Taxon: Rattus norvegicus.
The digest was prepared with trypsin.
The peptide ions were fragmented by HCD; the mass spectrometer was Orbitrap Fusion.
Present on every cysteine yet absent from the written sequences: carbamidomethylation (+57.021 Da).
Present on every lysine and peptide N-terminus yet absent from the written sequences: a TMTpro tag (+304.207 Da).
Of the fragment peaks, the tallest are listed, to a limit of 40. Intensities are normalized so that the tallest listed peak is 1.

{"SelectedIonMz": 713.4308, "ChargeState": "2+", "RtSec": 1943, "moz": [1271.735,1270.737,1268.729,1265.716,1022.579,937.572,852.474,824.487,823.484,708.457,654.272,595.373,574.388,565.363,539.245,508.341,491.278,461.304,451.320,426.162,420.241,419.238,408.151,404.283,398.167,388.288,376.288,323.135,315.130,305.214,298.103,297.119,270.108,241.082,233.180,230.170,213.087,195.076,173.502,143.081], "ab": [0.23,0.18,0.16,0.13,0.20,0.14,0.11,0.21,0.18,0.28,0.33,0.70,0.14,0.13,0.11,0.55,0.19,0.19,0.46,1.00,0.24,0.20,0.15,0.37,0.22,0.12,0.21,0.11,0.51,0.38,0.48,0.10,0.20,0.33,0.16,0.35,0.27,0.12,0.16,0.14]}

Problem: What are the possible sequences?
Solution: {"VGISAENK": "confident"}

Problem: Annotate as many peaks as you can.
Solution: [(451.320, "y1+"), (565.363, "y2+"), (852.474, "y5+"), (1022.579, "y7+"), (404.283, "b1+"), (461.304, "b2+"), (574.388, "b3+"), (376.288, "a1+"), (305.214, "whole tag")]

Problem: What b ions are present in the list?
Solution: b1, b2 and b3.

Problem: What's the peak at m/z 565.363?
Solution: mz=565.363; ion=y2+; description=the last 2 residues (NK), charge 1+